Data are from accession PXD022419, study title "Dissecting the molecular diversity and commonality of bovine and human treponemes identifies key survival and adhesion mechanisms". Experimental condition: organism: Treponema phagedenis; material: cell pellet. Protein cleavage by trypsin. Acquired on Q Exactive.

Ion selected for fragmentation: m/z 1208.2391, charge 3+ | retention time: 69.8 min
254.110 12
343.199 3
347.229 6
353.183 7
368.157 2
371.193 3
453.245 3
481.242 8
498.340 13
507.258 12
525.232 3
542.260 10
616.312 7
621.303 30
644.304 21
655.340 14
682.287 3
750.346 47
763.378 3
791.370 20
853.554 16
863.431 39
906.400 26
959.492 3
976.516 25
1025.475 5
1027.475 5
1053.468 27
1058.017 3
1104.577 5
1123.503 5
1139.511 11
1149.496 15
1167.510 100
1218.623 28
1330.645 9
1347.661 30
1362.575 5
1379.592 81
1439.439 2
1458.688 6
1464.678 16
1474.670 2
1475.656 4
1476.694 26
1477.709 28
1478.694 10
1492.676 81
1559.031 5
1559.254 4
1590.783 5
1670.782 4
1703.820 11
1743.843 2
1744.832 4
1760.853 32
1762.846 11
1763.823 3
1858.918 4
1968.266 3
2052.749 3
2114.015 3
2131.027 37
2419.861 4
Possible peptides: {"LTEHYFDFNPDIPSSVGNIEENQILENC[Carbamidomethyl]SLK": 0.99}
Formula: C159H240N40O55S | Bond coverage: 20 of 30 | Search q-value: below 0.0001
Fragment assignments:
y3 347.229
TEH internal 368.157
PSSV internal 371.193
a4 453.245
b4 481.242
y4 507.258
PSSVGN internal 542.260
a5 616.312
y5 621.303
b5 644.304
y6 750.346
a6 763.378
b6 791.370
y7 863.431
b7 906.400
y8-NH3 959.492
y8 976.516
a8 1025.475
b8 1053.468
y9 1104.577
a9 1139.511
b9-H2O 1149.496
b9 1167.510
y10 1218.623
y11-NH3 1330.645
y11 1347.661
b11-NH3 1362.575
b11 1379.592
y12-H2O 1458.688
a12 1464.678
b12-H2O 1474.670
b12-NH3 1475.656
y12 1476.694
y12 13C 1477.709
b12 1492.676
y14 1703.820
y15 1760.853
y19-NH3 2114.015
y19 2131.027